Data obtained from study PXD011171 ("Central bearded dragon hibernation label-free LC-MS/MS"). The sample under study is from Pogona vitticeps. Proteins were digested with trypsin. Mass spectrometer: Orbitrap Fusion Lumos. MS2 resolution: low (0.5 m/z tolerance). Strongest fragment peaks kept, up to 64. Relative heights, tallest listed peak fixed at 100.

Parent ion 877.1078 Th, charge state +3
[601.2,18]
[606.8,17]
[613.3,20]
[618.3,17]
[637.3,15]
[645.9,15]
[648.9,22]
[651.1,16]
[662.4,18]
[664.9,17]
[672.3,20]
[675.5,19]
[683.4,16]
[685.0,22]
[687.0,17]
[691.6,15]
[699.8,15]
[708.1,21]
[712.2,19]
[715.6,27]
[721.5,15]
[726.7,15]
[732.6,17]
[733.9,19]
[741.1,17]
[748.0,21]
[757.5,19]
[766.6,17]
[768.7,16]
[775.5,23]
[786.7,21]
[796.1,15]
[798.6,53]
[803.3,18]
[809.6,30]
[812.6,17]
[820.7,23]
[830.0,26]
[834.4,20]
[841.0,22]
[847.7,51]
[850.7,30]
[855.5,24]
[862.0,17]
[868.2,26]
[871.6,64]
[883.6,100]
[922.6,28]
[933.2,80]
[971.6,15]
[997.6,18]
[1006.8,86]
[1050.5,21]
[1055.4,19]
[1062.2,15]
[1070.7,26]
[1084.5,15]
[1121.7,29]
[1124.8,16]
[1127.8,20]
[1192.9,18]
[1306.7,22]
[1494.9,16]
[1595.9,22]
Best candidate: MDENQFVAVTSTNAAKIFNLYPR, probability 0.99
Modifications: none
Elemental formula: C117H181N31O36S
Monoisotopic mass: 2628.3006 Da
Precursor mass error: +0.4 ppm
Explained intensity: 41%
Backbone bonds with an ion: 14 of 22
Precursor neutral mass: 2628.302 Da
Peaks accounted for: {"662.4": "y5", "809.6": "y6", "922.6": "y7", "1050.5": "y8", "1121.7": "y9", "1306.7": "y11", "1494.9": "y13", "748.0": "y13(2+)", "1595.9": "y14", "798.6": "y14(2+)", "847.7": "y15(2+)", "883.6": "y16(2+)", "933.2": "y17(2+)", "1006.8": "y18(2+)", "1070.7": "y19(2+)", "1127.8": "y20(2+)", "618.3": "b5"}